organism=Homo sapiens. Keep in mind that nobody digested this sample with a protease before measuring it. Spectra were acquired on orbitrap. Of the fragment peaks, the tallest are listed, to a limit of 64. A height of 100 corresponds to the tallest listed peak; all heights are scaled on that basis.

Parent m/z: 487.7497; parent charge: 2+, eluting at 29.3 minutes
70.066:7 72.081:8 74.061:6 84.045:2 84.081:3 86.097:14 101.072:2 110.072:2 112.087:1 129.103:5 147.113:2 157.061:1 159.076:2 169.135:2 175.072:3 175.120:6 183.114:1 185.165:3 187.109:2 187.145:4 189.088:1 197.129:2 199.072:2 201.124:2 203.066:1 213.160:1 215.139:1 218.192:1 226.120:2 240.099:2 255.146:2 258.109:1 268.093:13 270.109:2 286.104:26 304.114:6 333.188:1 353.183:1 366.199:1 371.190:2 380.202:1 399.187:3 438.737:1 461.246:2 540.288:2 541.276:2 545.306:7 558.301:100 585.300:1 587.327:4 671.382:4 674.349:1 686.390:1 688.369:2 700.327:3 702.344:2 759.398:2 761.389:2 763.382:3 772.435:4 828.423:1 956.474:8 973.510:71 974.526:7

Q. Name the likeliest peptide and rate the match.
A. DSTIPQASR [0.99]

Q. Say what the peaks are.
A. 558.301: y5, 286.104: b3-H2O, 86.097: immonium L/I, 70.066: immonium P, 175.120: y1, 74.061: immonium T, 304.114: b3, 772.435: y7, 671.382: y6, 187.145: internal TI-CO, 399.187: b4-H2O, 175.072: a2, 541.276: y5-NH3, 461.246: y4, 197.129: internal TI-H2O, 226.120: internal PQ, 84.045: immonium Q-NH3, 540.288: y5-H2O, 159.076: internal AS, 101.072: immonium Q, 112.087: immonium R-NH3, 189.088: internal ST, 215.139: internal TI, 203.066: b2, 333.188: y3

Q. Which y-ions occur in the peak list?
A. y1, y3, y4, y5, y6 and y7.

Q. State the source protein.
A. B-cell lymphoma 6 protein (BCL6, P41182), residues 437 to 445.

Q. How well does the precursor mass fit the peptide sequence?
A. The m/z should be 487.7487 in theory, so the error is +2.0 ppm.

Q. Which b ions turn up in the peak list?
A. b2 and b3.